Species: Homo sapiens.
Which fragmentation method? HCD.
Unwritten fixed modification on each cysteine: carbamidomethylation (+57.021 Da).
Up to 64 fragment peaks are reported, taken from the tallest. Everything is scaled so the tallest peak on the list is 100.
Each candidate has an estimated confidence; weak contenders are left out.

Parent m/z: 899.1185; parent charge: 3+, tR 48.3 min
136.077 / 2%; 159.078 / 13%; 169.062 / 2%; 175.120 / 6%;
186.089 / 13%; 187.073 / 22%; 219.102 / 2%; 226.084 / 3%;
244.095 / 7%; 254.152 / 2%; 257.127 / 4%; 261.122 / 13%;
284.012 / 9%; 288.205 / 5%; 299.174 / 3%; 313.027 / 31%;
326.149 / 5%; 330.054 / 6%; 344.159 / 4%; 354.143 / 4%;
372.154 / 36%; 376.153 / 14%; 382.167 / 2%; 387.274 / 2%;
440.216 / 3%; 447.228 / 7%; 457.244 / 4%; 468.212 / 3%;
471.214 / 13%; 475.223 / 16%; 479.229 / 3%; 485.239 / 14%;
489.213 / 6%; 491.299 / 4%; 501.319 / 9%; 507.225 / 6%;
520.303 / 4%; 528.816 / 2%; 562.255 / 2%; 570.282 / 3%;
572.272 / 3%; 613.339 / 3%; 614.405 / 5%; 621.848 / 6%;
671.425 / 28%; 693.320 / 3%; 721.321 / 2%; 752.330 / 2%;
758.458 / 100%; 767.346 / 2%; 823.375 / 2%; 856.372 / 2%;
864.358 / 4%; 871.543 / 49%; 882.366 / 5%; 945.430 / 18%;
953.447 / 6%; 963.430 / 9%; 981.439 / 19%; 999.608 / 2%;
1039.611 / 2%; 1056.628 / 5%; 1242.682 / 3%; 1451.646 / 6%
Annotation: 136.08 imm Y; 175.12 y1; 244.10 int. DAG; 257.13 int. AGQ; 288.21 y2; 299.17 int. GQI; 372.15 int. DAGQ; 387.27 y3; 491.30 y9-H2O^2+; 501.32 y4; 520.30 y10-NH3^2+; 528.82 y10^2+; 613.34 y12-NH3^2+; 614.41 y5; 621.85 y12^2+; 671.43 y6; 758.46 y7; 871.54 y8; 999.61 y9; 1056.63 y10; 1242.68 y12
Putative IDs: {"(+43.01)-AYFNDSQRQATKDAGQISGLNVLR": "90%"}
Chemical formula: C114H183N37O39 | Calculated monoisotopic mass: 2694.3474 Da | Share of listed intensity explained: 48% | Cleavages seen: 11 of 23